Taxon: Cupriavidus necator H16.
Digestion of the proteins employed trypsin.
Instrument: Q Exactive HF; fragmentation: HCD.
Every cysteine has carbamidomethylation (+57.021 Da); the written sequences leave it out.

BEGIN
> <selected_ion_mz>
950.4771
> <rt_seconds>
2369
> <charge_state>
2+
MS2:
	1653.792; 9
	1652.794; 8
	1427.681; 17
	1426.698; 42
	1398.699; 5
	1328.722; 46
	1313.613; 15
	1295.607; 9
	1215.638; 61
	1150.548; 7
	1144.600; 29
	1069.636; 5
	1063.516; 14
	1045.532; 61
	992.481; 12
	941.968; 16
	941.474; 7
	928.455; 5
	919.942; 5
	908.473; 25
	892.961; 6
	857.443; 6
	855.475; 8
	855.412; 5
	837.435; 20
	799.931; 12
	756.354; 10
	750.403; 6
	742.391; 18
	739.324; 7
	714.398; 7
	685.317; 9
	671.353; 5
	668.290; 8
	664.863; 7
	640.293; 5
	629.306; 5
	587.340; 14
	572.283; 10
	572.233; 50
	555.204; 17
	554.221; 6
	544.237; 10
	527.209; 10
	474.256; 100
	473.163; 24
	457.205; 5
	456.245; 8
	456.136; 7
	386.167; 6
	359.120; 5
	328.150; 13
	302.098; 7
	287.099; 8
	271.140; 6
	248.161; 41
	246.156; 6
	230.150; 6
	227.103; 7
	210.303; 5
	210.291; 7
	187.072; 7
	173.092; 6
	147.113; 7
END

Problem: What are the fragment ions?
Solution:
147.113	y1
187.072	b2
227.103	int(PE)
230.150	y2-H2O
248.161	y2
271.140	int(GNV)
287.099	int(DGN)
302.098	b3
328.150	int(PET)
359.120	b4
386.167	int(DGNV)
456.136	b5-NH3
456.245	y4-H2O
473.163	b5
474.256	y4
544.237	a6
554.221	b6-H2O
555.204	b6-NH3
572.233	b6
587.340	y5
664.863	y12++
668.290	b7-NH3
685.317	b7
714.398	y13++
739.324	b8-NH3
750.403	y6
756.354	b8
799.931	y15++
837.435	y7
857.443	y16++
892.961	y17++
908.473	y8
941.474	p-H2O++
941.968	p-NH3++
992.481	b10
1045.532	y9
1063.516	b11
1144.600	y10
1150.548	b12
1215.638	y11
1295.607	b13-H2O
1313.613	b13
1328.722	y12
1398.699	a14
1426.698	b14
1652.794	b16
1653.792	b16 13C

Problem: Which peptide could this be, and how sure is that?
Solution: DADGNVIAVHASYLPETK 0.99

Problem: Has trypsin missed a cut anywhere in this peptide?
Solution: There are none.

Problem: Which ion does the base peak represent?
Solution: The ion y4 gives the peak at m/z 474.256; it corresponds to the last 4 residues (PETK), charge 1+.